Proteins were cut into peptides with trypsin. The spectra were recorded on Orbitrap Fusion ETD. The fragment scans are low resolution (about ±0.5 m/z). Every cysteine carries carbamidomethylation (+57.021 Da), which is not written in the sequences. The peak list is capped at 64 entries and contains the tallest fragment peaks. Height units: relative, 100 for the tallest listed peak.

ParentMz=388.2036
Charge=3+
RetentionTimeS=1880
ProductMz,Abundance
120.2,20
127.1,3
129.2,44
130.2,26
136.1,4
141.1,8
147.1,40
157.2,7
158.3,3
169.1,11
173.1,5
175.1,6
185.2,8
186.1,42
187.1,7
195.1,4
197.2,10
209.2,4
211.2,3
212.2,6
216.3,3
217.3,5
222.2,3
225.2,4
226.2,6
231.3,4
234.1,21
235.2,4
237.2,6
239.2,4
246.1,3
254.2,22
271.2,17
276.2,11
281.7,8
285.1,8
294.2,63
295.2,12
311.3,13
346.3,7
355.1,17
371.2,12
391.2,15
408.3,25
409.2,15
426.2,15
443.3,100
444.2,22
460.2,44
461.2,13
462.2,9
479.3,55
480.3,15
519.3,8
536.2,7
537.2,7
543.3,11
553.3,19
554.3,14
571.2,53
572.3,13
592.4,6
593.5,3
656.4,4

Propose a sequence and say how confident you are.
NRGDQLANFK [firm]

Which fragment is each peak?
120.2 = imm(F); 129.2 = y1-H2O; 136.1 = b2 2+; 147.1 = y1; 254.2 = b2-NH3; 271.2 = b2; 276.2 = y2-H2O; 294.2 = y2; 391.2 = y3-NH3; 408.3 = y3; 426.2 = b4-NH3 or b8-H2O 2+; 443.3 = b4; 444.2 = b4 iso1; 479.3 = y4; 480.3 = y4 iso1; 553.3 = b5-H2O; 571.2 = b5; 572.3 = b5 iso1; 592.4 = y5; 593.5 = y5 iso1

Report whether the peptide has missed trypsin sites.
After R2; 1 in total.

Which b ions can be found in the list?
b2, b4 and b5.

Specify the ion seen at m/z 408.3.
That's y3 at m/z 408.3, in other words the last 3 residues (NFK), charge 1+.

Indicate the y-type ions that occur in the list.
y1, y2, y3, y4 and y5.